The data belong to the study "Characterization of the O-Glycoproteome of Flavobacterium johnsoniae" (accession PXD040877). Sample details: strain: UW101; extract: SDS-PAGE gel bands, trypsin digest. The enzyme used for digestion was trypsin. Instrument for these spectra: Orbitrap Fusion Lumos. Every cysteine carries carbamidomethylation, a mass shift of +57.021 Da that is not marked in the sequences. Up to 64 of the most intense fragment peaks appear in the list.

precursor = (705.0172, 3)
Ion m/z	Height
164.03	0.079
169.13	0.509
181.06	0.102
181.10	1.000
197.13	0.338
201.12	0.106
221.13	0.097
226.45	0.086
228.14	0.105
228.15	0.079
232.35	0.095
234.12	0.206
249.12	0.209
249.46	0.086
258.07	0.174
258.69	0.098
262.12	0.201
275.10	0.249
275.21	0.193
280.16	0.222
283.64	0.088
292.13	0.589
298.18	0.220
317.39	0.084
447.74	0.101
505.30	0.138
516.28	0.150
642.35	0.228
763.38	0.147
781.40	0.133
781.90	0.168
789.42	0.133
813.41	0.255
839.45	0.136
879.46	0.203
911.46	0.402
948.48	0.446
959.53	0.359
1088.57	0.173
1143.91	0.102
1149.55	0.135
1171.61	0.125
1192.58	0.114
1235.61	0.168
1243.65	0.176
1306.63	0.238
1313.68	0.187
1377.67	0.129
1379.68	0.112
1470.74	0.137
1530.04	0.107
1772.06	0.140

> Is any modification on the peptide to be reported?
Yes. To report: oxidation on M9.

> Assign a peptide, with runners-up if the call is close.
YQPVTFAAM(ox)EGIFHTEKK
How sure: 0.99

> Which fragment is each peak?
275.21 [y2], 505.30 [y4], 642.35 [y5], 789.42 [y6], 959.53 [y8], 1088.57 [y9], 1235.61 [y10], 1306.63 [y11], 1377.67 [y12], 813.41 [y14²⁺], 911.46 [y16²⁺], 292.13 [b2], 1171.61 [y10-CH4SO], 1313.68 [y12-CH4SO], 781.40 [y14-CH4SO²⁺], 879.46 [y16-CH4SO²⁺], 275.10 [b2-NH3], 280.16 [PVT-H2O internal], 298.18 [PVT internal], 516.28 [PVTFA internal], 781.90 [y14-CH4SO²⁺ 13C]

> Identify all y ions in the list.
y2, y4, y5, y6, y8, y9, y10, y11, y12, y14 and y16.